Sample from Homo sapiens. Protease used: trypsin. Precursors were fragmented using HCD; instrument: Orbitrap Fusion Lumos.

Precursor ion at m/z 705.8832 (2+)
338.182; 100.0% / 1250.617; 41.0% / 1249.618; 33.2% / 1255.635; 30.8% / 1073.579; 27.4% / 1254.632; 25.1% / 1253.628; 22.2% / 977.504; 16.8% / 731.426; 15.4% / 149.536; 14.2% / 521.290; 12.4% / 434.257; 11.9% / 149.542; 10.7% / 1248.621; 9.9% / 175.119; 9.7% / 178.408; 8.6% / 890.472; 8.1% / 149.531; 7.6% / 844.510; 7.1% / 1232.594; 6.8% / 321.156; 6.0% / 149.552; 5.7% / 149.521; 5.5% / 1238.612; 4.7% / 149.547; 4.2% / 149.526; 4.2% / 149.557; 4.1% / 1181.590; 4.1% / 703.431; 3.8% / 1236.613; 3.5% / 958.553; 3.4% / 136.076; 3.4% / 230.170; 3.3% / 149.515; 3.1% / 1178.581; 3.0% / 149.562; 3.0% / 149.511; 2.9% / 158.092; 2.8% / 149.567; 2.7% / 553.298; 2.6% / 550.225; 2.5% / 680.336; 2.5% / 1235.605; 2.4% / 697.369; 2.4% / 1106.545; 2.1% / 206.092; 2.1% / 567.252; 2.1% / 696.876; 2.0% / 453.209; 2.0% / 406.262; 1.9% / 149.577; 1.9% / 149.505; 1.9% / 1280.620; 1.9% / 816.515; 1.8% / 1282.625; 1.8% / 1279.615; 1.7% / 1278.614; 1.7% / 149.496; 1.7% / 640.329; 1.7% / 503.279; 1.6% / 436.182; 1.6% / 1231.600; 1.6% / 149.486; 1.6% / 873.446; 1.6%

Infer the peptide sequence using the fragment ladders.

The precursor has m/z 705.8832 and charge 2+, which gives a neutral mass of 1409.752 Da.

Beginning at water plus a proton (19.018), read the y ions from the C-terminus:
y1 175.119: +156.101 = R
y2 338.182: +163.063 = Y
y3 453.209: +115.027 = D
y4 567.252: +114.043 = N
y5 680.336: +113.084 = L/I
y7 890.472: +210.136 = a gap, perhaps L/I + P
y8 977.504: +87.032 = S
What is left from the last y ion to MH+: 433.26 = E with the terminal +304.21

We read the b series from the N-terminus, starting from a proton (1.007):
b1 434.257: +433.250 = E with the terminal +304.21
b2 521.290: +87.033 = S
b4 731.426: +210.136 = a gap, perhaps L/I + P
b5 844.510: +113.084 = L/I
b6 958.553: +114.043 = N
b7 1073.579: +115.026 = D
Subtract the last b ion from the whole peptide (MH+, less water): 319.17 = a gap, perhaps R + Y

What the steps support is (+304.21)-ES[210.136]LNDYR; they leave the rest open. Each L may be isoleucine.

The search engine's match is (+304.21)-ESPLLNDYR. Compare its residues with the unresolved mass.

210.136 Da is PL, whose residues add up to 210.137.
Peptide mass: 1409.748 Da (calculated).

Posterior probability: 0.99
Marked peaks:
mz,ion
136.076,immonium Y
158.092,y1-NH3
175.119,y1
321.156,y2-NH3
338.182,y2
406.262,a1
434.257,b1
436.182,y3-NH3
453.209,y3
503.279,b2-H2O
521.290,b2
550.225,y4-NH3
553.298,internal PLLND
567.252,y4
680.336,y5
696.876,p-H2O²⁺
697.369,p-NH3²⁺
703.431,a4
731.426,b4
816.515,a5
844.510,b5
873.446,y7-NH3
890.472,y7
958.553,b6
977.504,y8
1073.579,b7